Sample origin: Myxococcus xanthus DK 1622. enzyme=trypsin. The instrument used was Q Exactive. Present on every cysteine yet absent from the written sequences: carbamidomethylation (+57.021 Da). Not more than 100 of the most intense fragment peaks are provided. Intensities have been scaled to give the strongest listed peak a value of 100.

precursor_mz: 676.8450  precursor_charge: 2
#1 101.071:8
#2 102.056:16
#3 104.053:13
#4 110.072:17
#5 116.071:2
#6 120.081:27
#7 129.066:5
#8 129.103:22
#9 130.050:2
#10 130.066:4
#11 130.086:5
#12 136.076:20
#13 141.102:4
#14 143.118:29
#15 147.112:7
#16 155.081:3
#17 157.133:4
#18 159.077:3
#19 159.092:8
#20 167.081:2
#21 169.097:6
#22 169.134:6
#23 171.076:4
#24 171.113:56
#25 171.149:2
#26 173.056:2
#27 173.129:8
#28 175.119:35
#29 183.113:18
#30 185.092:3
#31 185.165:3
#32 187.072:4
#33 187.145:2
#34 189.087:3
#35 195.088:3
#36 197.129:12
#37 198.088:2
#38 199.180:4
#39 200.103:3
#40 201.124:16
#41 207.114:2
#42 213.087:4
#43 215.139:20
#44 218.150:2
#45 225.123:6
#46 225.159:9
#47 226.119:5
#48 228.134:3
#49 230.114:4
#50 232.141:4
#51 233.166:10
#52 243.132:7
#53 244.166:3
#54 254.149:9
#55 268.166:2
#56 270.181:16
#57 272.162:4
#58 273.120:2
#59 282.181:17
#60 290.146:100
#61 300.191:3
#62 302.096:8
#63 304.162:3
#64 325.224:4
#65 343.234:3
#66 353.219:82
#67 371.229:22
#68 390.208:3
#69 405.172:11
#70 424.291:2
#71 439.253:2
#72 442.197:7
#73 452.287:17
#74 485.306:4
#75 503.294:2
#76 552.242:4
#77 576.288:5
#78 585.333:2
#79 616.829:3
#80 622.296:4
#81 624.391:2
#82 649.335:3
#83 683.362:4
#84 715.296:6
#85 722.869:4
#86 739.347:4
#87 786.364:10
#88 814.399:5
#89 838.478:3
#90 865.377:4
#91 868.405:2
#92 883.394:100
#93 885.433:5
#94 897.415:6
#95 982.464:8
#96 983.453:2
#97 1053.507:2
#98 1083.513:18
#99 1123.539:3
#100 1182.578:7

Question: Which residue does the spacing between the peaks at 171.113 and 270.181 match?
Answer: Measured gap 99.068 versus residue mass 99.068: a match to valine (V).

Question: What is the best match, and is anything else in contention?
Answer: AVVTVPAYFN(+0.98)DR (99%)

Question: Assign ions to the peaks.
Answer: 120.081 is Imm-F | 136.076 is Imm-Y | 141.102 is internal PA-CO | 143.118 is a2+ | 169.097 is internal PA | 169.134 is internal VP-CO | 171.113 is b2+ | 173.129 is internal VT-CO | 175.119 is y1+ | 183.113 is internal VT-H2O | 197.129 is internal VP | 201.124 is internal VT | 268.166 is internal VPA | 270.181 is b3+ | 273.120 is y2-NH3+ | 282.181 is internal VVT-H2O | 290.146 is y2+ | 300.191 is internal VVT | 343.234 is a4+ | 353.219 is b4-H2O+ | 371.229 is b4+ | 405.172 is y3+ | 442.197 is y7++ | 452.287 is b5-H2O+ | 552.242 is y4+ | 865.377 is y7-H2O+ | 883.394 is y7+ | 982.464 is y8+ | 1083.513 is y9+ | 1182.578 is y10+

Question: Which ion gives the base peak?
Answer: mz=290.146; ion=y2+; description=the last 2 residues (DR), charge 1+

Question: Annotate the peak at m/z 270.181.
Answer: At m/z 270.181 the ion is b3+, which denotes the first 3 residues (AVV), charge 1+.

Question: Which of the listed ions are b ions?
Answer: b2, b3 and b4.